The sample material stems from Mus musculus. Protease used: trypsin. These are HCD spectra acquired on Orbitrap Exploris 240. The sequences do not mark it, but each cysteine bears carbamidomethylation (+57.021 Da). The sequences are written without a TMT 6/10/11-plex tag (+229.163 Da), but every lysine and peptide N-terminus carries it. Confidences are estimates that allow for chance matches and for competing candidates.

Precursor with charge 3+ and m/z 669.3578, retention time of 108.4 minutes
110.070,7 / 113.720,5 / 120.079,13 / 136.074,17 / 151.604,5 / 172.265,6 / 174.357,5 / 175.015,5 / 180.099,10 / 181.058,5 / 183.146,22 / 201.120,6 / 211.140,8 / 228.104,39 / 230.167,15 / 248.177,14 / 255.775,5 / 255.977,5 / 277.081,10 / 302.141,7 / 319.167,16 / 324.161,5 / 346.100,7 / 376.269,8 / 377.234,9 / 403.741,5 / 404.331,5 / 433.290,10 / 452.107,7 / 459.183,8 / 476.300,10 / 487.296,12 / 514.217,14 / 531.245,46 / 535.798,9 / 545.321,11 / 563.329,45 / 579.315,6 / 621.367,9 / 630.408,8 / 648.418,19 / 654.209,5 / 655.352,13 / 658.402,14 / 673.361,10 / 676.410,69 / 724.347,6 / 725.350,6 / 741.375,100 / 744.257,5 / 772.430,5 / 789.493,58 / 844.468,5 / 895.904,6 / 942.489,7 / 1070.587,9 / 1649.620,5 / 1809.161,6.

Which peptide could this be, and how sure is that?
FVSILM(+15.99)ESIPLPDRGS [very high]

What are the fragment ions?
319.167 = y3; 531.245 = y5; 741.375 = y7; 377.234 = b1; 476.300 = b2; 563.329 = b3; 676.410 = b4; 789.493 = b5; 302.141 = y3-NH3; 514.217 = y5-NH3; 724.347 = y7-NH3; 545.321 = b3-H2O; 658.402 = b4-H2O; 942.489 = b15-NH3^2; 648.418 = a4; 183.146 = internal IP-CO; 201.120 = internal SI; 211.140 = internal IP; 277.081 = internal M(+15.99)E; 579.315 = internal PLPDR; 120.079 = immonium F; 230.167 = whole tag

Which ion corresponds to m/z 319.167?
You are looking at y3 at m/z 319.167, which corresponds to the last 3 residues (RGS), charge 1+.

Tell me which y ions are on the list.
y3, y5 and y7.

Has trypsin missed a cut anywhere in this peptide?
1 missed: after R14.

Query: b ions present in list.
b1, b2, b3, b4 and b5.